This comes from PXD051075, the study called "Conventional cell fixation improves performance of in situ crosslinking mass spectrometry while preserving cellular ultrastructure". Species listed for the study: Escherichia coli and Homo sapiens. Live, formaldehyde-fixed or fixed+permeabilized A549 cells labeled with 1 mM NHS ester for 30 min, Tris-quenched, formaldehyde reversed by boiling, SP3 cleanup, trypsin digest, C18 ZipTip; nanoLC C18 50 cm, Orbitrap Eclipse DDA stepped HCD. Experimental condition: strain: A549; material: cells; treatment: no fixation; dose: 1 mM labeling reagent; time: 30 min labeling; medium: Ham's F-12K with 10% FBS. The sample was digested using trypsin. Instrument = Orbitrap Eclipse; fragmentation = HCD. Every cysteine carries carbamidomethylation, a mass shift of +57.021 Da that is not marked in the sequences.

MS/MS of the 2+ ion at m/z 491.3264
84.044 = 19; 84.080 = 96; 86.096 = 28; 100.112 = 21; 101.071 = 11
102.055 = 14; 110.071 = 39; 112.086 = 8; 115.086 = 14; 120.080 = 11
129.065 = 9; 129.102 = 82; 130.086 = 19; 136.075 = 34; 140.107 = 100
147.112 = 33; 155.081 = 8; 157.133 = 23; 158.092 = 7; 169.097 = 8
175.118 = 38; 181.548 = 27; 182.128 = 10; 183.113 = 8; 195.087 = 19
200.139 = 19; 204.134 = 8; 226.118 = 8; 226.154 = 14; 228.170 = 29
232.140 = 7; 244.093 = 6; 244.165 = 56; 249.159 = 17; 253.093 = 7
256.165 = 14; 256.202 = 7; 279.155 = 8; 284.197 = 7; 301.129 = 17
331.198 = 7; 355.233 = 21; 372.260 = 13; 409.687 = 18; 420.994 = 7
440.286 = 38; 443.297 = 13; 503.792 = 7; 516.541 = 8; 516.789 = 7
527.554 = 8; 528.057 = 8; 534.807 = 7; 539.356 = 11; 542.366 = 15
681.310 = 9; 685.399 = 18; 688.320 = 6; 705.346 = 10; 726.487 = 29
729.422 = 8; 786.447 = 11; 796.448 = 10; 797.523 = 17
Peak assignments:
147.112: y1
244.165: y2
372.260: y3
443.297: y4
542.366: y5
726.487: y6
797.523: y7
256.165: b2
440.286: b3
539.356: b4
129.102: y1-H2O
130.086: y1-NH3
226.154: y2-H2O
355.233: y3-NH3
157.133: a1
228.170: a2
84.080: Imm-K-NH3
Top hit: K[Propionyl]AK[Propionyl]VAKPK
How sure: 0.90
Modified residues: propionylation on K1 and propionylation on K3 | Elemental formula: C46H84N12O11 | From protein: Histone H1.2 (H1-2, P16403) | Residues: 176-183 | Protein's organism: Homo sapiens